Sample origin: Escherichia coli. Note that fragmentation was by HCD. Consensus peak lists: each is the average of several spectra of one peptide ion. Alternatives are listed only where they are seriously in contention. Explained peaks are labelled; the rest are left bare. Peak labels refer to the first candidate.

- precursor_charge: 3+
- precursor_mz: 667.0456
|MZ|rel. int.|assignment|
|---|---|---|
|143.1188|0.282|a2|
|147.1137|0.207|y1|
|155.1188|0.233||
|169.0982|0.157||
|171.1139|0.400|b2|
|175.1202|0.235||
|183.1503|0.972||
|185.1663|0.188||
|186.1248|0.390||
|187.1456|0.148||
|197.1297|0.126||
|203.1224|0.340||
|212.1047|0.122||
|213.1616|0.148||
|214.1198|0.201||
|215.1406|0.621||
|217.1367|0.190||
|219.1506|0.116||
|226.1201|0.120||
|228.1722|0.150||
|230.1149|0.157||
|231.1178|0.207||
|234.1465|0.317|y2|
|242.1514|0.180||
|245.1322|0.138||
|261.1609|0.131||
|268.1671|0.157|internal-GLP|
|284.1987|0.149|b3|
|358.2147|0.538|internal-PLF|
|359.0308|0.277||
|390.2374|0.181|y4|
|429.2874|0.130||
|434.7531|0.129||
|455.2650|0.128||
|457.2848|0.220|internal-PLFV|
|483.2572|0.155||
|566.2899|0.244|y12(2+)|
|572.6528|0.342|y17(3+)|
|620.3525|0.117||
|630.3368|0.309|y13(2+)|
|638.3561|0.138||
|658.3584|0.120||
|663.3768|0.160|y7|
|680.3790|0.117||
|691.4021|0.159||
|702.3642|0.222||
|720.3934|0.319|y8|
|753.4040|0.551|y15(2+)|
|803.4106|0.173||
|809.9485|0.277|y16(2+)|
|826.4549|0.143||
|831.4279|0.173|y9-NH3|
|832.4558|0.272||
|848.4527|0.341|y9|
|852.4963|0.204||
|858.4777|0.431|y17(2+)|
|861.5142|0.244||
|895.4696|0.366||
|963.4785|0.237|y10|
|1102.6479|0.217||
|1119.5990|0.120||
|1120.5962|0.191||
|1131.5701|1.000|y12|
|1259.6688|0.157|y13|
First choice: LGLPLFVKPAN[+0.9840]QGSSVGVSK - firm, 99%
Modified residues: deamidation on N11; Calculated mass: 1998.1150 Da; Explained intensity: 44%; Protein match: D-alanine--D-alanine ligase A (ddlA, P0A6J8); Location: 178-197; Species: Escherichia coli; Residues whose order the peaks leave open: L1-G2, F6-V7, P9-A10, S14-V16, G17-V18